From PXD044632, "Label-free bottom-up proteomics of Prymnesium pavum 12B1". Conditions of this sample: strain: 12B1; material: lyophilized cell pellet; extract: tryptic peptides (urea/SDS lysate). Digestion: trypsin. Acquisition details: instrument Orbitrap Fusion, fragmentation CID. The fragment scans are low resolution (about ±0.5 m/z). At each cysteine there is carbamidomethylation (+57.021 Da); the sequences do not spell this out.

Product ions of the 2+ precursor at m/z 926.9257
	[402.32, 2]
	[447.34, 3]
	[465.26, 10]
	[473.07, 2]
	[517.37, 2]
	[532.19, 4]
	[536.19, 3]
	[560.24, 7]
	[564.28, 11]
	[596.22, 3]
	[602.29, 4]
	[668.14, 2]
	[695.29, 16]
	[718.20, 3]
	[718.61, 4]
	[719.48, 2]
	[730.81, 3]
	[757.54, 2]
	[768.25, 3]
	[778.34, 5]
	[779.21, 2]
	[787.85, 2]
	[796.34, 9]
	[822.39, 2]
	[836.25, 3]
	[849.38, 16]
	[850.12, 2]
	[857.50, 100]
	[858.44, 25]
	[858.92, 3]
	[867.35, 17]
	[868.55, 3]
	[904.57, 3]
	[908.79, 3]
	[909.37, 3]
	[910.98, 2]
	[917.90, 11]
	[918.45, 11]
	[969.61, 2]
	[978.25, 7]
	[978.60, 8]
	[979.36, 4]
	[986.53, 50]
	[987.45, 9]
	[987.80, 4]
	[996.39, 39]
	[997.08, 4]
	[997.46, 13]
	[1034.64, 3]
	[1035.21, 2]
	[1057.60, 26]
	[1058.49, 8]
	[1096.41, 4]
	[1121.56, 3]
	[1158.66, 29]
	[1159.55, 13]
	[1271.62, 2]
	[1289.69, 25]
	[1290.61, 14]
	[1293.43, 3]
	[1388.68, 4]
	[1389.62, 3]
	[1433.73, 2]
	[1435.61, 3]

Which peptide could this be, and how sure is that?
YDWVMTAEPAESAVQR
ID confidence: 0.99

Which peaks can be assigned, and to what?
y3 (402.32) | b3-H2O (447.34) | b3 (465.26) | a4 (536.19) | y5 (560.24) | b4 (564.28) | b5 (695.29) | b6-H2O (778.34) | b6-H2O 13C (779.21) | b6 (796.34) | b7-H2O (849.38) | y8 (857.50) | y8 13C (858.44) | b7 (867.35) | b7 13C (868.55) | precursor-H2O^2 (917.90) | y9 (986.53) | y9 13C (987.45) | b8 (996.39) | y10 (1057.60) | y10 13C (1058.49) | y11 (1158.66) | y11 13C (1159.55) | y12-H2O (1271.62) | y12 (1289.69) | y12 13C (1290.61) | y13 (1388.68) | y13 13C (1389.62) | b13-H2O (1433.73)